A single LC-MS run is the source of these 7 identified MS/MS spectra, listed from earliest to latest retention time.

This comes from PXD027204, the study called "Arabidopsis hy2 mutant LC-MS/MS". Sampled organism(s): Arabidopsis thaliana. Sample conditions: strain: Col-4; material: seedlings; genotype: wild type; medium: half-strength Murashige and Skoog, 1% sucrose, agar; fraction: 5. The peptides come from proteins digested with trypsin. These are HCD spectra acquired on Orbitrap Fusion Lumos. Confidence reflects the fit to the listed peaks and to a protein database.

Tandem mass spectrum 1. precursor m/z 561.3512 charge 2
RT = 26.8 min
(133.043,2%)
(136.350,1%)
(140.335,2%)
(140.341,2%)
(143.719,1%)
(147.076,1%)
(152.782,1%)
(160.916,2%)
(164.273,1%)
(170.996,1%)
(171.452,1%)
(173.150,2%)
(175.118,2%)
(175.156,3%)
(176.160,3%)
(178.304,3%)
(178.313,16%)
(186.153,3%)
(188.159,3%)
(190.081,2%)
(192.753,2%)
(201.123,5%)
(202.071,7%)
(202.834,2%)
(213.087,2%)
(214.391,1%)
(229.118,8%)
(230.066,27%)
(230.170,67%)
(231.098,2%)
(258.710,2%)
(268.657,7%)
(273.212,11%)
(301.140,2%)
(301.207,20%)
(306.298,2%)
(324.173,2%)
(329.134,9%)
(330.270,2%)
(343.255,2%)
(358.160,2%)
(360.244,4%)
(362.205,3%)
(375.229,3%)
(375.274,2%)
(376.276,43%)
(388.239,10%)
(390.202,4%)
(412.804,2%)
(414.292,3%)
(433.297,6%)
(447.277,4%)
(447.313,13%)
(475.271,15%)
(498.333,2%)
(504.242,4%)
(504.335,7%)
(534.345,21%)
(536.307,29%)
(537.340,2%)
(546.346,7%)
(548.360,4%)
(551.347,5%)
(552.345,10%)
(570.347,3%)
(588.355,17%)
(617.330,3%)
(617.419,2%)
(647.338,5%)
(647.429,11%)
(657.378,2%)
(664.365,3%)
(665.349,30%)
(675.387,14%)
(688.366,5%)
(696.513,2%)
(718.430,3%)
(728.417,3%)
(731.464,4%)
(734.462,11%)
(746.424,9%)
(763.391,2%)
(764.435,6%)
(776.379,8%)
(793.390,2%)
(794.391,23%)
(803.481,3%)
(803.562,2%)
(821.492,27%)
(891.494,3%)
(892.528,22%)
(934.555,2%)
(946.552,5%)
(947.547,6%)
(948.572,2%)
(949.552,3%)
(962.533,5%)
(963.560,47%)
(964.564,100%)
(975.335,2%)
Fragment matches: 230.170 = tag ion, 273.212 = a1+, 301.207 = b1+, 360.244 = a2+, 376.276 = y1+, 388.239 = b2+, 447.277 = a3+, 447.313 = y2+, 475.271 = b3+, 534.345 = y3+, 552.345 = precursor-H2O++, 570.347 = b4-H2O+, 588.355 = b4+, 647.429 = y4+, 657.378 = b5-H2O+, 675.387 = b5+, 718.430 = a6+, 728.417 = b6-H2O+, 734.462 = y5+, 746.424 = b6+, 803.481 = y6-H2O+, 821.492 = y6+
Potential peptides:
1. (+229.16)-ASSLSAK(+229.16) - almost certain, 99%
Matched intensity: 38%
Cleavages seen: 6 of 6
Precursor neutral mass: 1120.688 Da

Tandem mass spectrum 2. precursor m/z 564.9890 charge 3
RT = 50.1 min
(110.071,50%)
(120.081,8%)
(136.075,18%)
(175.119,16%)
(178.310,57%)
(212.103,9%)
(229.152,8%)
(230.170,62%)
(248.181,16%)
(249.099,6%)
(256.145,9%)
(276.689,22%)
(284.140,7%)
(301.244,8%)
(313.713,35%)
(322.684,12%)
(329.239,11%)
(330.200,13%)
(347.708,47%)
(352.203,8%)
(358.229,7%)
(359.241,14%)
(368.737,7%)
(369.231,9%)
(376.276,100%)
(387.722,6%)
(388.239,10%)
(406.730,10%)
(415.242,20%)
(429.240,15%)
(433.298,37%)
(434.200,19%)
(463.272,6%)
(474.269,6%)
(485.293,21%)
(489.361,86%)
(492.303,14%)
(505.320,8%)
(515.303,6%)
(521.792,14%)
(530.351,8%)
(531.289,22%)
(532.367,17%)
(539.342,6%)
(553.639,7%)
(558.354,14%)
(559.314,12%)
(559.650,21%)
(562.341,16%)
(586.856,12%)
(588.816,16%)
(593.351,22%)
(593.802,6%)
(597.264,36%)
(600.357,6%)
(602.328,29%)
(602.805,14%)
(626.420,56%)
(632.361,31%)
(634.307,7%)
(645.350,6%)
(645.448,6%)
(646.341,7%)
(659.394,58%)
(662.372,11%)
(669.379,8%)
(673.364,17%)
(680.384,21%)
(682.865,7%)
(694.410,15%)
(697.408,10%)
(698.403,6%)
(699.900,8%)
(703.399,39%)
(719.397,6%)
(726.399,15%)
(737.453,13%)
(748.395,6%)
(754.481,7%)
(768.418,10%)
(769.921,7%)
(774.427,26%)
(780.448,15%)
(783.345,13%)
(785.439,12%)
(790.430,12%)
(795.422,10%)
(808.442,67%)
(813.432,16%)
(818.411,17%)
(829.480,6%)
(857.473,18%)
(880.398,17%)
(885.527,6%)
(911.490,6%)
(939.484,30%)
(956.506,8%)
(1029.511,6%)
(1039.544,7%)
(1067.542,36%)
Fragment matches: 110.071 = immonium H, 136.075 = immonium Y, 230.170 = tag ion, 301.244 = a1+, 313.713 = y3++, 329.239 = b1+, 369.231 = y4-NH3++, 376.276 = y1+, 489.361 = y2+, 492.303 = b2+, 559.314 = precursor-NH3+++, 559.650 = precursor-NH3+++ M+1, 593.351 = b3+, 593.802 = b8-H2O++, 602.805 = b8++, 626.420 = y3+, 662.372 = b4-H2O+, 680.384 = b4+, 682.865 = y9++, 737.453 = y4-NH3+, 754.481 = y4+, 780.448 = a5+, 790.430 = b5-H2O+, 808.442 = b5+, 885.527 = y5+, 911.490 = a6+, 939.484 = b6+, 1039.544 = a7+, 1067.542 = b7+
Potential peptides:
1. (+229.16)-VYTSQMQHLK(+229.16) - almost certain, 99%
Matched intensity: 42%
Cleavages seen: 9 of 9
Precursor neutral mass: 1691.945 Da
Likely also present: (+229.16)-VADSSEQTLVGK(+229.16) [z=3] - 433.298 = y2+, 515.303 = b3+, 532.367 = y3+, 645.448 = y4+, 818.411 = b6+

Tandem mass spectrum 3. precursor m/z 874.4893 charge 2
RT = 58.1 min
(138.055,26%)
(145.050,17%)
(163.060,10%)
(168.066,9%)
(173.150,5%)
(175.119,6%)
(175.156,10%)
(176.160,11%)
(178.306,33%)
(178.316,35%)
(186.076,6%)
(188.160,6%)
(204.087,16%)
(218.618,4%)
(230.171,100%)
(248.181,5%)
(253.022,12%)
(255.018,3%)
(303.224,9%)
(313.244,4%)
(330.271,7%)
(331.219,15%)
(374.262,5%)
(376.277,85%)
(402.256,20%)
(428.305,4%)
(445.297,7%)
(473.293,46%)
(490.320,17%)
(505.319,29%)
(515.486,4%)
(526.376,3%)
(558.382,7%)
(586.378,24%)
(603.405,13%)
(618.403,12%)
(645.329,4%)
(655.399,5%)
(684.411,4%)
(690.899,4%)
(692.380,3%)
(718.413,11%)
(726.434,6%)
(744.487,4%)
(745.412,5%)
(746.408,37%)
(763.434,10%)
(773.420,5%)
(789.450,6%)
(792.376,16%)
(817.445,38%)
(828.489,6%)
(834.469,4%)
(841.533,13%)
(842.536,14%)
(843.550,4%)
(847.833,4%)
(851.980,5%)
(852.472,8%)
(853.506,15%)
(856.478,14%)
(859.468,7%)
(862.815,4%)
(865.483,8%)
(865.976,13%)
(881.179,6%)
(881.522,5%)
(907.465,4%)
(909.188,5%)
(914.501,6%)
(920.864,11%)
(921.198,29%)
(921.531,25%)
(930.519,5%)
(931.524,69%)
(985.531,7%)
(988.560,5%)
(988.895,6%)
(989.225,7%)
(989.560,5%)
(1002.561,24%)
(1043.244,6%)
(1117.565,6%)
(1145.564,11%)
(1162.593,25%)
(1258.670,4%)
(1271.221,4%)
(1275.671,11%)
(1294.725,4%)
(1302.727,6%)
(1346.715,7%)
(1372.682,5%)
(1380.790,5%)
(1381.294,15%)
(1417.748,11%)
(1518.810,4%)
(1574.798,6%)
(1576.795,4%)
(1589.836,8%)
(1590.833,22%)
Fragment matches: 230.171 = tag ion, 303.224 = a1+, 331.219 = b1+, 374.262 = a2+, 376.277 = y1+, 402.256 = b2+, 445.297 = a3+, 473.293 = b3+, 490.320 = y2+, 558.382 = a4+, 586.378 = b4+, 603.405 = y3+, 718.413 = a5+, 746.408 = b5+, 763.434 = y4+, 789.450 = a6+, 817.445 = b6+, 834.469 = y5+, 865.483 = precursor-H2O++, 865.976 = precursor-NH3++, 914.501 = b7+, 931.524 = y6+, 985.531 = b8+, 1002.561 = y7+, 1117.565 = a9+, 1145.564 = b9+, 1162.593 = y8+, 1275.671 = y9+, 1346.715 = y10+, 1372.682 = b11+, 1417.748 = y11+
Potential peptides:
1. (+229.16)-TAALC(+57.02)APAC(+57.02)LNK(+229.16) - almost certain, 99%
Matched intensity: 51%
Cleavages seen: 11 of 11
Precursor neutral mass: 1746.964 Da

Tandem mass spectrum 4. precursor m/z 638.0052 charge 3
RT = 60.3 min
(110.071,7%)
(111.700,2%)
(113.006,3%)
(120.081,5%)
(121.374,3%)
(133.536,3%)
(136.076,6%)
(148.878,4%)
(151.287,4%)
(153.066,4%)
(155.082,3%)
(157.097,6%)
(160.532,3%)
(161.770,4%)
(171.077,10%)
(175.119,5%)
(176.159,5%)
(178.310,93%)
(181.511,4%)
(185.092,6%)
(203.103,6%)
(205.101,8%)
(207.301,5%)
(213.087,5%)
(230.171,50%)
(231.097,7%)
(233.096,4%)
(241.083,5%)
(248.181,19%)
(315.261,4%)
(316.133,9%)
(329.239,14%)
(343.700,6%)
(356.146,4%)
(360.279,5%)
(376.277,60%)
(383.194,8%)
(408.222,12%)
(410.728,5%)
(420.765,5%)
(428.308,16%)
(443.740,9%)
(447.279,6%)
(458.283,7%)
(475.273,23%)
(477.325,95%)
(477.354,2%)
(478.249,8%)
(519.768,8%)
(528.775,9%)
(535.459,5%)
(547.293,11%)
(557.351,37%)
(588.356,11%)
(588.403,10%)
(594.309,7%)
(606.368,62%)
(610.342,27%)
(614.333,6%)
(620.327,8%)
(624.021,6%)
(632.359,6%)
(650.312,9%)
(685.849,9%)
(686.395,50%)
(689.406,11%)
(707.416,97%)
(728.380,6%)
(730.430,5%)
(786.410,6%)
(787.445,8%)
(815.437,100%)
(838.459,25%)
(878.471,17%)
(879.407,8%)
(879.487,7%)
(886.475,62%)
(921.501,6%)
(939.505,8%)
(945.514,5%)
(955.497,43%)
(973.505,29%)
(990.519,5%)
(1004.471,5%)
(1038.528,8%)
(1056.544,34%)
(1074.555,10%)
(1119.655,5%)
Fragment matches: 203.103 = int(TE-CO), 205.101 = int(TM-CO), 213.087 = int(TE-H2O), 230.171 = tag ion, 231.097 = int(TE), 233.096 = int(TM), 329.239 = b1+, 376.277 = y1+, 410.728 = y5-H2O++, 428.308 = b2+, 477.325 = y2+, 557.351 = b3+, 588.356 = y3-H2O+, 606.368 = y3+, 686.395 = b4+, 689.406 = y4-H2O+, 707.416 = y4+, 787.445 = a5+, 815.437 = b5+, 838.459 = y5+, 886.475 = b6+, 921.501 = y6-H2O+, 939.505 = y6+, 945.514 = a7+, 955.497 = b7-H2O+, 973.505 = b7+, 1056.544 = b8-H2O+, 1074.555 = b8+
Potential peptides:
1. (+229.16)-VVEEEASTMTETK(+229.16) - almost certain, 99%
Matched intensity: 63%
Cleavages seen: 12 of 12
Precursor neutral mass: 1910.994 Da

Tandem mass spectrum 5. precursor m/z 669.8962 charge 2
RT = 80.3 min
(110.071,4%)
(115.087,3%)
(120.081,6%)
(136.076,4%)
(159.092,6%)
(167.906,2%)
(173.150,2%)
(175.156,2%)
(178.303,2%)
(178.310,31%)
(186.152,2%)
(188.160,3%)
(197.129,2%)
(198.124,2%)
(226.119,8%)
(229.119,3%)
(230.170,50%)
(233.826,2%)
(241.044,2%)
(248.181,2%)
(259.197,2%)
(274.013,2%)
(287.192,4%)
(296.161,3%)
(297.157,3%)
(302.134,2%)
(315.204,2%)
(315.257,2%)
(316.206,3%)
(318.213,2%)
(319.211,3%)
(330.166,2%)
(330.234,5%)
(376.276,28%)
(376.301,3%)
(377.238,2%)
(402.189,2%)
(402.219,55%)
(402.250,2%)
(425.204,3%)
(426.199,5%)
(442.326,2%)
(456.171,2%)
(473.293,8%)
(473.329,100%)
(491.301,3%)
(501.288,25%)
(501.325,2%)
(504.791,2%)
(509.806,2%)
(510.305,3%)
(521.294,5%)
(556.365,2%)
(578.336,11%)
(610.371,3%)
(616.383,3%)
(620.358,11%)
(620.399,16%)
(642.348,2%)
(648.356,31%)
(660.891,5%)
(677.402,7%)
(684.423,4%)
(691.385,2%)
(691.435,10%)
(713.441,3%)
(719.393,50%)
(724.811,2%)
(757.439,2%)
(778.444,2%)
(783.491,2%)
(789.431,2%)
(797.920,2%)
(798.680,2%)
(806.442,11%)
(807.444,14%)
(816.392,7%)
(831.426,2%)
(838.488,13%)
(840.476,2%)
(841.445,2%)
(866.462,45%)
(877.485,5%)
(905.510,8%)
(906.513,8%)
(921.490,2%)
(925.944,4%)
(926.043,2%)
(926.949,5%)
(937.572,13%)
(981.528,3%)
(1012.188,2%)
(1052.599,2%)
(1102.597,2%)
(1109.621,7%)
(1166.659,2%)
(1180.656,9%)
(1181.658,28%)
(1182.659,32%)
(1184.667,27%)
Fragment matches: 120.081 = immonium F, 230.170 = tag ion, 259.197 = a1+, 287.192 = b1+, 376.276 = y1+, 402.219 = b2+, 473.293 = a3+, 473.329 = y2+, 501.288 = b3+, 620.358 = a4+, 620.399 = y3+, 648.356 = b4+, 660.891 = precursor-H2O++, 691.435 = y4+, 719.393 = b5+, 866.462 = b6+, 937.572 = y6+, 1052.599 = y7+
Potential peptides:
1. (+229.16)-GDVFAFPK(+229.16) - almost certain, 99%
Matched intensity: 54%
Cleavages seen: 7 of 7
Precursor neutral mass: 1337.778 Da

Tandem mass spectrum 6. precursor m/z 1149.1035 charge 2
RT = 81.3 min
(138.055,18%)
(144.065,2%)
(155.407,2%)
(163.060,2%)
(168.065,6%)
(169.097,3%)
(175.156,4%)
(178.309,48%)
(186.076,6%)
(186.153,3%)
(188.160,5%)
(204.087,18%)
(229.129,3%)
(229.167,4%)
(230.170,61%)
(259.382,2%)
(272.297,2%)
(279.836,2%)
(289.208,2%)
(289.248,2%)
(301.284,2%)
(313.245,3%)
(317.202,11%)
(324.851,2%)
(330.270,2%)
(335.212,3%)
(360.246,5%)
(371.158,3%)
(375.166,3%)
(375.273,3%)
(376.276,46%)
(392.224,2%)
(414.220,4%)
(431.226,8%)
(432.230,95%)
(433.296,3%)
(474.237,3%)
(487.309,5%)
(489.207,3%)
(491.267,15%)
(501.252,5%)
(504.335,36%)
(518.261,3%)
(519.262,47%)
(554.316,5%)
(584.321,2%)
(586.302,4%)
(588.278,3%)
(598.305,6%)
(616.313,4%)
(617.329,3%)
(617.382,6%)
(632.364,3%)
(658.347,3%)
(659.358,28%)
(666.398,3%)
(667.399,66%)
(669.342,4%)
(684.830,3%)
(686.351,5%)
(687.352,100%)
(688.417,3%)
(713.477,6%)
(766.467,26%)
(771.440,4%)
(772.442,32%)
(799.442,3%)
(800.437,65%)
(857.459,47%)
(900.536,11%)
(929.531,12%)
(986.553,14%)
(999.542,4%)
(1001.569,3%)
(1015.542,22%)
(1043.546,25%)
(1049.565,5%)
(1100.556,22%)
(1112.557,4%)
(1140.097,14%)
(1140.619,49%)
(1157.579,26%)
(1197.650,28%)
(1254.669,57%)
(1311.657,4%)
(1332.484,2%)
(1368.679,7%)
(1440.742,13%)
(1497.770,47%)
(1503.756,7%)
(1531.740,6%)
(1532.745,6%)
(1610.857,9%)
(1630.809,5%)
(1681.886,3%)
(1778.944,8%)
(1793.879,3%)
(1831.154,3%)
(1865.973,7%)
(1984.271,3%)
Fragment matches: 169.097 = int(PA), 230.170 = tag ion, 289.208 = a1+, 317.202 = b1+, 371.158 = int(DSPA), 375.166 = int(PGGY), 376.276 = y1+, 414.220 = b2-H2O+, 432.230 = b2+, 474.237 = int(PGGYV), 487.309 = y2-NH3+, 491.267 = a3+, 501.252 = b3-H2O+, 504.335 = y2+, 519.262 = b3+, 598.305 = b4-H2O+, 616.313 = b4+, 659.358 = a5+, 667.399 = y3+, 669.342 = b5-H2O+, 687.352 = b5+, 766.467 = y4+, 772.442 = a6+, 800.437 = b6+, 857.459 = b7+, 929.531 = y5+, 986.553 = y6+, 1015.542 = a8+, 1043.546 = b8+, 1100.556 = b9+, 1140.097 = precursor-H2O++, 1140.619 = y8+, 1157.579 = b10+, 1197.650 = y9+, 1254.669 = y10+, 1311.657 = b12+, 1368.679 = b13+, 1440.742 = y11+, 1497.770 = y12+, 1531.740 = b14+, 1532.745 = b14+ M+1, 1610.857 = y13+, 1630.809 = b15+, 1681.886 = y14+, 1778.944 = y15+, 1793.879 = b16+, 1865.973 = y16+
Potential peptides:
1. (+229.16)-SDSPAIGWGGPGGYVYQK(+229.16) - almost certain, 99%
Matched intensity: 81%
Cleavages seen: 16 of 17
Precursor neutral mass: 2296.192 Da

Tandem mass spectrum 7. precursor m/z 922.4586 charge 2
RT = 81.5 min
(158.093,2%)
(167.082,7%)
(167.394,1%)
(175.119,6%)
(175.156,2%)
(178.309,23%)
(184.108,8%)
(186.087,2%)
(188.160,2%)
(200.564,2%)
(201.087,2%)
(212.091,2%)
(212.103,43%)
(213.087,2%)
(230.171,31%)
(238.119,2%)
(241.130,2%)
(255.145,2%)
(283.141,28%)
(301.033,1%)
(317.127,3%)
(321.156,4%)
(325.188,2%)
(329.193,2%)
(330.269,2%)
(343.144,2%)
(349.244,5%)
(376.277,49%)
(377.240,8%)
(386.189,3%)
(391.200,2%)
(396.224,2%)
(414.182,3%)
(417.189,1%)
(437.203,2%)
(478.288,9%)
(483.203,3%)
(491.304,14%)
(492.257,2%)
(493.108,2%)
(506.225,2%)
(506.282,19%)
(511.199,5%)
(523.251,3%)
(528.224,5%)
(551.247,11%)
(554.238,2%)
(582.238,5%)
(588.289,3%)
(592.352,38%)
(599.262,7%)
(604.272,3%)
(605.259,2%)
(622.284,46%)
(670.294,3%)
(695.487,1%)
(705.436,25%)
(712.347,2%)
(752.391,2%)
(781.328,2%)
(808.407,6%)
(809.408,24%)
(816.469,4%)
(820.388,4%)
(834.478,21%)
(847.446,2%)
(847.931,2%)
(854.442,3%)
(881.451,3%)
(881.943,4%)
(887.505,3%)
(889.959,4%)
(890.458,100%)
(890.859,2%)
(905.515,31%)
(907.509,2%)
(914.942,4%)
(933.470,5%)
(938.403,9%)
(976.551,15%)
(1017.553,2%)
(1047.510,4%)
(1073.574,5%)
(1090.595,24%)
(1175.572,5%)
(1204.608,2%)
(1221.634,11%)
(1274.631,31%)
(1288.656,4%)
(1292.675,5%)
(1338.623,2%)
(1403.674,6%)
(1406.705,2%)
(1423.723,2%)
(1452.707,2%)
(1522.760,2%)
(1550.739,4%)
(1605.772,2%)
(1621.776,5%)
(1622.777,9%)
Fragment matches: 158.093 = y1-NH3+, 175.119 = y1+, 230.171 = tag ion, 329.193 = y3-CH4SO+, 349.244 = a1+, 377.240 = b1+, 478.288 = a2+, 492.257 = y4-CH4SO+, 506.282 = b2+, 820.388 = b5+, 847.446 = y7-CH4SO+, 890.458 = precursor-CH4SO++, 933.470 = b6+, 1017.553 = y9-CH4SO+, 1047.510 = b7+, 1175.572 = b8+, 1274.631 = y11-CH4SO+, 1288.656 = b9+, 1338.623 = y11+, 1403.674 = y12-CH4SO+, 1522.760 = b11+
Potential peptides:
1. (+229.16)-FEPC(+57.02)GLNQLYAM(+15.99)R - highly likely, 90%
Matched intensity: 30%
Cleavages seen: 9 of 12
Precursor neutral mass: 1842.903 Da